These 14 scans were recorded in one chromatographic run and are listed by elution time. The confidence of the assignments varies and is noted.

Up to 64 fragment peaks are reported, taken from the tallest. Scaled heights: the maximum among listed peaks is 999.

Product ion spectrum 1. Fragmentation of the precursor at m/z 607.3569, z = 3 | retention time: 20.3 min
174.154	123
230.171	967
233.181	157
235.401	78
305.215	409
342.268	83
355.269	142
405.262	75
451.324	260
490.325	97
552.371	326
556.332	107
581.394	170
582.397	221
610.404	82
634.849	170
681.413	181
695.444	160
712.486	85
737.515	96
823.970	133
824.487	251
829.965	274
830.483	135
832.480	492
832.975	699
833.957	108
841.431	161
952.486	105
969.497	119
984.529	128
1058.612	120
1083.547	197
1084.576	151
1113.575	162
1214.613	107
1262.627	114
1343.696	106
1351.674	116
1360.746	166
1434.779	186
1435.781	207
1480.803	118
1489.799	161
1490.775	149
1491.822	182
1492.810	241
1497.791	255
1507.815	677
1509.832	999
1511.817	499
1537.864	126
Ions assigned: 305.215 [cleaved tag], 552.371 [y2], 451.324 [y1], 1083.547 [y6], 681.413 [y3], 634.849 [b5 2+], 841.431 [y4], 969.497 [y5], 952.486 [y5-NH3], 737.515 [b1]
Match: (tmtpro)-K(tmtpro)NQC(cam)ETK(tmtpro)
Confidence in the match: 0.90
Chemical formula: C59[13C]21H137N15[15N]6O23S
Precursor mass error: +2.5 ppm
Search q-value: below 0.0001
Precursor neutral mass: 1819.049 Da

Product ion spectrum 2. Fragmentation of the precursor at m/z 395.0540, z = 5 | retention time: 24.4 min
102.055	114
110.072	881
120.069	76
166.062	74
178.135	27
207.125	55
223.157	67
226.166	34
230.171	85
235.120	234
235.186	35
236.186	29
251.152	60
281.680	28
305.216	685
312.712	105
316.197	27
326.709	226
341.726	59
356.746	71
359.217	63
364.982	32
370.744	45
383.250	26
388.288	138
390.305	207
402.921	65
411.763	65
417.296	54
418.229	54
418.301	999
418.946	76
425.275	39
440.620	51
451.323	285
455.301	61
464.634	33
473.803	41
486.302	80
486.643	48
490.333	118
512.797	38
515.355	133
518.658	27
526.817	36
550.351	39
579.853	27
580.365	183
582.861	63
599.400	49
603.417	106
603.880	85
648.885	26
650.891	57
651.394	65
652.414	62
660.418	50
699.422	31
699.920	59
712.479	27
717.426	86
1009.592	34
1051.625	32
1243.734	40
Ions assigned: 418.301 [b1], 110.072 [imm(H)], 305.216 [cleaved tag], 451.323 [y1], 235.120 [int(PH)], 326.709 [b3 2+], 390.305 [a1], 580.365 [y2], 515.355 [b2], 490.333 [int(GK(tmtpro))], 102.055 [imm(E)], 603.417 [int(LGK(tmtpro))], 717.426 [y3], 603.880 [y5 2+], 486.302 [y7 3+], 418.946 [b6 3+], 223.157 [int(HL-CO)], 411.763 [b5 2+], 402.921 [y5 3+], 359.217 [y3 2+], 652.414 [b3], 251.152 [int(HL)], 207.125 [int(PH-CO)], 440.620 [y6 3+], 660.418 [y6 2+], 226.166 [y1 2+], 464.634 [b7 3+], 699.422 [y3-H2O], 281.680 [y2-H2O 2+], 518.658 [y8 3+], 383.250 [b4 2+]
Match: (tmtpro)-LPHLGK(tmtpro)HEK(tmtpro)
Confidence in the match: 0.99
Chemical formula: C72[13C]21H154N18[15N]6O21
Precursor mass error: +4.5 ppm
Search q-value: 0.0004
Precursor neutral mass: 1970.234 Da

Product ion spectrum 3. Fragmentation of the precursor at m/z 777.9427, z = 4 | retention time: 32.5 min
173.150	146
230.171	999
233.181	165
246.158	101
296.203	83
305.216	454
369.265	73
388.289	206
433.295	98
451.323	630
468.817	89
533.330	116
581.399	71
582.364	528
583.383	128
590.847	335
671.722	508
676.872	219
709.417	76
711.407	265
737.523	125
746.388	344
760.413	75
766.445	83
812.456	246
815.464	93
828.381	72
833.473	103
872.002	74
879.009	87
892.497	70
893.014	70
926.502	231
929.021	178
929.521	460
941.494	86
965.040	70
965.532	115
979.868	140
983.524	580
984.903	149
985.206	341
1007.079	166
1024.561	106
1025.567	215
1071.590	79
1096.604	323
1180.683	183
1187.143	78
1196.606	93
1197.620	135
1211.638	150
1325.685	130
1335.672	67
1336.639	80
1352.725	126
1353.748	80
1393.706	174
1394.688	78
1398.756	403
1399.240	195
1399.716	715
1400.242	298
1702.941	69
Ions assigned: 451.323 [y1], 983.524 [y6], 582.364 [y2], 671.722 [b11 3+], 305.216 [cleaved tag], 590.847 [b6 2+], 1096.604 [y7], 711.407 [y3], 812.456 [y4], 926.502 [y5], 676.872 [b8 2+], 1180.683 [b6], 1007.079 [b11 2+], 1211.638 [y8], 1352.725 [b8], 737.523 [b1], 533.330 [b5 2+], 433.295 [b3 2+], 468.817 [b4 2+], 879.009 [y10 2+], 766.445 [b14 3+], 709.417 [b12 3+], 369.265 [b1 2+], 893.014 [b9 2+], 965.040 [y12 2+]
Match: (tmtpro)-K(tmtpro)GAAEDGDK(tmtpro)LDIGNTEMK(tmtpro)
Confidence in the match: 0.99
Chemical formula: C109[13C]28H230N26[15N]8O43S
Precursor mass error: +4.4 ppm
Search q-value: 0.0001
Precursor neutral mass: 3107.742 Da

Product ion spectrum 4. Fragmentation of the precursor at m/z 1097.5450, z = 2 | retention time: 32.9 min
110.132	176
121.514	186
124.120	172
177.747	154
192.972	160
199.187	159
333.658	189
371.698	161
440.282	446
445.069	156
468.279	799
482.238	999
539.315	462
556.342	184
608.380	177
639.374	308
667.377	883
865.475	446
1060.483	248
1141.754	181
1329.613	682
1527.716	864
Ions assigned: 482.238 [y4], 667.377 [b3], 1527.716 [y15], 468.279 [b1], 1329.613 [y13], 539.315 [b2], 440.282 [a1], 865.475 [b5], 1060.483 [y10]
Match: (tmtpro)-YAQPTPATAAAYSDSYGR
Confidence in the match: 0.90
Chemical formula: C91[13C]7H145N23[15N]2O32
Precursor mass error: +4.2 ppm
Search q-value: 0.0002
Precursor neutral mass: 2193.075 Da

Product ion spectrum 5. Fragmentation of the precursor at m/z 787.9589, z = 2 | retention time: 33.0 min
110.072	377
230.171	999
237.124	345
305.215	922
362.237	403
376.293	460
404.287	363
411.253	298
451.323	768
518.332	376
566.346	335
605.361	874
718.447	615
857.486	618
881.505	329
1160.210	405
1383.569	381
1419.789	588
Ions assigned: 305.215 [cleaved tag], 605.361 [b3], 451.323 [y1], 857.486 [y4], 718.447 [b4], 376.293 [a1], 518.332 [b2], 404.287 [b1], 566.346 [y2], 881.505 [b5]
Match: (tmtpro)-VNSIYQDK(tmtpro)
Confidence in the match: 0.99
Chemical formula: C58[13C]14H117N13[15N]4O21
Precursor mass error: +4.5 ppm
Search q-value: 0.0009
Precursor neutral mass: 1573.903 Da

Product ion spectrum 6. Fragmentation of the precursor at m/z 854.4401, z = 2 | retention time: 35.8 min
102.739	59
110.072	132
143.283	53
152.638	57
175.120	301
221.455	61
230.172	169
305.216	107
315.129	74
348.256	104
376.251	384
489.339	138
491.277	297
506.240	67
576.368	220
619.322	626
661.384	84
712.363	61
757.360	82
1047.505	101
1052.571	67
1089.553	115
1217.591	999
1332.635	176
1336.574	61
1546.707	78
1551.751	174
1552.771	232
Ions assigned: 1217.591 [y12], 619.322 [y5], 376.251 [b1], 175.120 [y1], 491.277 [b2], 1332.635 [y13], 1089.553 [b9], 305.216 [cleaved tag], 348.256 [a1], 1047.505 [y10], 661.384 [b4], 315.129 [int(QAD)], 506.240 [y4]
Match: (tmtpro)-ADGLGGQADLMAER
Confidence in the match: 0.90
Chemical formula: C64[13C]7H119N19[15N]2O25S
Precursor mass error: +4.3 ppm
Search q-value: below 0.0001
Precursor neutral mass: 1706.866 Da

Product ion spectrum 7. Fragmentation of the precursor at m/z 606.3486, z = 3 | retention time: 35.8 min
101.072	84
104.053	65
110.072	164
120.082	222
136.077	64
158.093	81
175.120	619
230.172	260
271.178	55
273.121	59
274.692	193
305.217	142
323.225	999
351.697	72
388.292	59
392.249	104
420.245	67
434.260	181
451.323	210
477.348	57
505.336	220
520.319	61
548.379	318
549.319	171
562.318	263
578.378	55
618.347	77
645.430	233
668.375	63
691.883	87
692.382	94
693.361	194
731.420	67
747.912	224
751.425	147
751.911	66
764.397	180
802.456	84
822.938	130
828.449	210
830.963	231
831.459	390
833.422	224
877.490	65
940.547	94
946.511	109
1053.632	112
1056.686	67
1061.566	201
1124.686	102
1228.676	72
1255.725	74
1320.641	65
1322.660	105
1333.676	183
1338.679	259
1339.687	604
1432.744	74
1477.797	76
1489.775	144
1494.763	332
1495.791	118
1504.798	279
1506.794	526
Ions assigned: 548.379 [y2], 645.430 [y3], 833.422 [b5], 451.323 [y1], 274.692 [y2 2+], 305.217 [cleaved tag], 946.511 [b6], 392.249 [a1], 101.072 [imm(Q)], 420.245 [b1], 104.053 [imm(M)]
Match: (tmtpro)-DQGPMLPEPPK(tmtpro)
Confidence in the match: 0.90
Chemical formula: C69[13C]14H135N15[15N]4O23S
Precursor mass error: +10.4 ppm
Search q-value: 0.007
Precursor neutral mass: 1816.024 Da

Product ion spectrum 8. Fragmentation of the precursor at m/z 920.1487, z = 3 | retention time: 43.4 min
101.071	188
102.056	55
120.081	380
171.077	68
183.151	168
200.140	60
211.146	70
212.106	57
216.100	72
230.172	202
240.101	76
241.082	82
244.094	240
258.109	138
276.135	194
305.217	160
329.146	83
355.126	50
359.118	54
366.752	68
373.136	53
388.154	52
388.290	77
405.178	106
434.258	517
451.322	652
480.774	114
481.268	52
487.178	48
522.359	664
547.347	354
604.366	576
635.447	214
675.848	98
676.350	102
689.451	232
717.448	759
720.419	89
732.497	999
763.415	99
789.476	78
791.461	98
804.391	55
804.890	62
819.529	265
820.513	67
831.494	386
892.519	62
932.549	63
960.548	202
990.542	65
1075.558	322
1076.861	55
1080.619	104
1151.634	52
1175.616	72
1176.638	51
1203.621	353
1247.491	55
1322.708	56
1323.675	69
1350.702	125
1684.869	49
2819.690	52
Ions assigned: 732.497 [y4], 717.448 [b4], 522.359 [y2], 451.322 [y1], 604.366 [b3], 434.258 [b1], 831.494 [b5], 120.081 [imm(F)], 547.347 [b2], 1203.621 [b8], 1075.558 [b7], 819.529 [y5], 244.094 [int(NE)], 689.451 [a4], 635.447 [y3], 276.135 [int(QF)], 101.071 [imm(Q)], 183.151 [int(PL-CO)], 305.217 [cleaved tag], 258.109 [int(QE)], 1350.702 [b9], 405.178 [int(FQE)], 1080.619 [y7], 329.146 [int(QEA)], 240.101 [int(QE-H2O)], 216.100 [int(NE-CO)], 211.146 [int(PL)], 366.752 [y4 2+], 102.056 [imm(E)], 359.118 [int(NED)], 373.136 [int(EDQ)], 1151.634 [y8], 355.126 [int(EDQ-H2O)], 487.178 [int(NEDQ)]
Match: (tmtpro)-EIGINEDQFQEAC(cam)TSPLAK(tmtpro)
Confidence in the match: 0.99
Chemical formula: C107[13C]14H194N26[15N]4O40S
Precursor mass error: +3.7 ppm
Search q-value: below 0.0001
Precursor neutral mass: 2757.424 Da

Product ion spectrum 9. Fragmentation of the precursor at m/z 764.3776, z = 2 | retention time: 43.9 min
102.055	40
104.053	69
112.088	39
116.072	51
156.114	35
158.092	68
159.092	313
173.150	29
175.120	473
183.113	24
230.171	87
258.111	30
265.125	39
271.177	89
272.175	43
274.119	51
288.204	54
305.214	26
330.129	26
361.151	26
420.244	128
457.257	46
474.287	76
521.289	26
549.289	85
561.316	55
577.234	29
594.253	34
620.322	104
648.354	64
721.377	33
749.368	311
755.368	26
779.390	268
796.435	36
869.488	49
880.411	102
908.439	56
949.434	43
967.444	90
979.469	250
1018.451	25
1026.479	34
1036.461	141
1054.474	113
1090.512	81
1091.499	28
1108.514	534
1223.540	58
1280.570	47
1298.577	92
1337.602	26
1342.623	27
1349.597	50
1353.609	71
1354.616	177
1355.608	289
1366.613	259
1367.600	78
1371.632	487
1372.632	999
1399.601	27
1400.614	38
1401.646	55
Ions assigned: 1108.514 [y9], 175.120 [y1], 159.092 [imm(W)], 749.368 [b4], 779.390 [y6], 979.469 [y8], 1036.461 [b7-H2O], 420.244 [b1], 1054.474 [b7], 620.322 [b3], 880.411 [b5], 967.444 [b6], 271.177 [y2-NH3], 549.289 [b2], 1090.512 [y9-H2O], 474.287 [y3], 104.053 [imm(M)], 158.092 [y1-NH3], 648.354 [y5], 908.439 [y7], 561.316 [y4], 288.204 [y2], 274.119 [int(SW)], 457.257 [y3-NH3], 949.434 [b6-H2O], 102.055 [imm(E)], 112.088 [imm(R-NH3)], 1026.479 [a7], 721.377 [a4], 1091.499 [y9-NH3], 330.129 [int(EAE)], 755.368 [precursor-H2O 2+], 361.151 [int(SSW)], 305.214 [cleaved tag], 521.289 [a2]
Match: (tmtpro)-DEAEMSSWLR
Confidence in the match: 0.99
Chemical formula: C59[13C]7H103N15[15N]2O22S
Precursor mass error: +3.1 ppm
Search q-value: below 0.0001
Precursor neutral mass: 1526.741 Da

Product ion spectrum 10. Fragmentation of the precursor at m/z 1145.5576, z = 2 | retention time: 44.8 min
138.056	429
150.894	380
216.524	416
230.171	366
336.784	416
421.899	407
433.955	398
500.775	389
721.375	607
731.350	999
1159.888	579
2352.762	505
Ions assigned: 731.350 [y6], 721.375 [b4]
Match: (tmtpro)-EDTAFNSYVEVPIGC(cam)ER
Confidence in the match: 0.60
Precursor neutral mass: 2289.101 Da

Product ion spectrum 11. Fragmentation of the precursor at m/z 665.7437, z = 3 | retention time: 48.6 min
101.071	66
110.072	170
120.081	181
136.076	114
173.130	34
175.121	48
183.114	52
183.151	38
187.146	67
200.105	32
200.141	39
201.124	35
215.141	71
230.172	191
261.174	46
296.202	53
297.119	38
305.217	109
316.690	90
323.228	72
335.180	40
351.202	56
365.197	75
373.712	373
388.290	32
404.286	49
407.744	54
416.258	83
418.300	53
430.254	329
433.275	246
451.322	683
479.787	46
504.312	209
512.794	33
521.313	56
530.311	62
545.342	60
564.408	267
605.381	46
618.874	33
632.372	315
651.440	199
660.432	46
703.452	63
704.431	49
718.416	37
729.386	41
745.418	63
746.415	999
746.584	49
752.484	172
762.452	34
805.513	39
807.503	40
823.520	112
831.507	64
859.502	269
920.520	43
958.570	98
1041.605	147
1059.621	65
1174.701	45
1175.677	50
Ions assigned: 746.415 [b4], 451.322 [y1], 632.372 [b3], 859.502 [b5], 564.408 [y2], 433.275 [b1], 504.312 [b2], 651.440 [y3], 752.484 [y4], 1041.605 [b7-H2O], 823.520 [y5], 305.217 [cleaved tag], 958.570 [b6], 215.141 [int(TL)], 187.146 [int(TL-CO)], 101.071 [imm(Q)], 1059.621 [b7], 831.507 [a5], 183.114 [int(VT-H2O)], 729.386 [b4-NH3], 805.513 [y5-H2O], 718.416 [a4], 201.124 [int(VT)], 173.130 [int(VT-CO)], 200.105 [int(AQ)]
Match: (tmtpro)-QAQNIVTLATSIK(tmtpro)
Confidence in the match: 0.99
Chemical formula: C76[13C]14H157N19[15N]4O26
Precursor mass error: +3.6 ppm
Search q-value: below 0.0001
Precursor neutral mass: 1994.209 Da

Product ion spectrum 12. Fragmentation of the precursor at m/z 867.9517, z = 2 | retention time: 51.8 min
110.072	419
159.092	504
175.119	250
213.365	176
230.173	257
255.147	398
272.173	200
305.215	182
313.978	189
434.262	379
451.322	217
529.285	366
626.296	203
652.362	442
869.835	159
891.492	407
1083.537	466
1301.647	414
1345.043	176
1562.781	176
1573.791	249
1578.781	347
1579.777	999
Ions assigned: 159.092 [imm(W)], 1083.537 [y9], 652.362 [b3], 1301.647 [y11], 891.492 [b6], 255.147 [y2-NH3], 434.262 [b1], 529.285 [y4], 175.119 [y1], 626.296 [int(PAAWEA)], 272.173 [y2], 305.215 [cleaved tag]
Match: (tmtpro)-EAFPAAWEAWPR
Confidence in the match: 0.99
Chemical formula: C77[13C]7H116N18[15N]2O20
Precursor mass error: +2.2 ppm
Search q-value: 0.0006
Precursor neutral mass: 1733.889 Da

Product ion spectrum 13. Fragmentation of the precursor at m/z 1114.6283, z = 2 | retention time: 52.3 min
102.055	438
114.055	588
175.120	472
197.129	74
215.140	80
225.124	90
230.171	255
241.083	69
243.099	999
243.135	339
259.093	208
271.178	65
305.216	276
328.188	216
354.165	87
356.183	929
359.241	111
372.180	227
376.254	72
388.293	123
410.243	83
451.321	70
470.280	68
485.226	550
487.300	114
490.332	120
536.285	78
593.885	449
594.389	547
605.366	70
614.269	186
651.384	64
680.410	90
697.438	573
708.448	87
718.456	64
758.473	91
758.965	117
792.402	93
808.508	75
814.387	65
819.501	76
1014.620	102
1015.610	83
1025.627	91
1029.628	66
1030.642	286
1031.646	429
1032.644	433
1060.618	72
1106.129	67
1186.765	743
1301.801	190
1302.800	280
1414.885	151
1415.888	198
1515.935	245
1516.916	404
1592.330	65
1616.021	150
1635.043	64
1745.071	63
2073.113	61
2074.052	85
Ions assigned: 243.099 [b2], 356.183 [b3], 1186.765 [y8], 114.055 [b1], 697.438 [y6], 485.226 [b4], 594.389 [y8 2+ isotope], 175.120 [y1], 593.885 [y8 2+], 102.055 [imm(E)], 243.135 [int(EL)], 1302.800 [y9 isotope], 305.216 [cleaved tag], 1515.935 [y11], 372.180 [int(ELE)], 328.188 [a3], 259.093 [int(EE)], 1415.888 [y10 isotope], 1301.801 [y9], 614.269 [b5], 1414.885 [y10], 490.332 [int(GK(tmtpro))], 487.300 [y4], 359.241 [y3], 758.473 [y11 2+], 680.410 [y6-NH3], 225.124 [int(EL-H2O)], 354.165 [int(ELE-H2O)], 410.243 [int(PLQA)], 215.140 [int(TL)], 197.129 [int(TL-H2O)], 241.083 [int(EE-H2O)], 271.178 [y2-NH3], 814.387 [b7]
Match: (ac)-AELEEVTLDGK(tmtpro)PLQALR
Confidence in the match: 0.99
Chemical formula: C92[13C]7H167N23[15N]2O32
Precursor mass error: +1.6 ppm
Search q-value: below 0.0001
Precursor neutral mass: 2227.242 Da

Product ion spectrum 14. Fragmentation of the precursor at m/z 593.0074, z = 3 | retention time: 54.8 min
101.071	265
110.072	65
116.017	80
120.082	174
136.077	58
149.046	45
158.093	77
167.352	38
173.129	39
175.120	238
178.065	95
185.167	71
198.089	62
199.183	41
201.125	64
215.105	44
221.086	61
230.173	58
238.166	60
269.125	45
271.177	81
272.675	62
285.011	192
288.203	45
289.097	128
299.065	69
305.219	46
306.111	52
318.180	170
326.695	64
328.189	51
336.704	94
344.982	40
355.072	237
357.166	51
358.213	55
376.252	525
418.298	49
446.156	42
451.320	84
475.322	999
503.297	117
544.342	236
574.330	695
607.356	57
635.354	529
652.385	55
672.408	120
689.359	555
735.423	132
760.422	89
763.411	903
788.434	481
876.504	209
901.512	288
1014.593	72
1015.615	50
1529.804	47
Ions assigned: 475.322 [b2], 763.411 [b4], 574.330 [y6], 689.359 [y7], 635.354 [b3], 376.252 [b1], 788.434 [y8], 901.512 [y9], 101.071 [imm(Q)], 175.120 [y1], 876.504 [b5], 289.097 [int(C(cam)Q)], 503.297 [y5], 271.177 [y2-NH3], 158.093 [y1-NH3], 1014.593 [y10], 201.125 [int(SL)], 607.356 [a3], 358.213 [y3-NH3], 328.189 [int(LVD)], 288.203 [y2], 215.105 [int(VD)], 173.129 [int(SL-CO)]
Match: (tmtpro)-AVC(cam)QLLVDAGASLR
Confidence in the match: 0.99
Chemical formula: C70[13C]7H134N20[15N]2O23S
Precursor mass error: +6.5 ppm
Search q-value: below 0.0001
Precursor neutral mass: 1776.000 Da

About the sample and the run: The sample comes from Mus musculus. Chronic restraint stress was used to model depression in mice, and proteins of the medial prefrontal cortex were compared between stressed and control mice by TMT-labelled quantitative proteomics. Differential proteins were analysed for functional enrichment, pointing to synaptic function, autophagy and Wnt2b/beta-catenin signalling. Sample conditions: material: medial prefrontal cortex. Proteolysis was carried out with trypsin. The mass spectrometer was Orbitrap Fusion Lumos.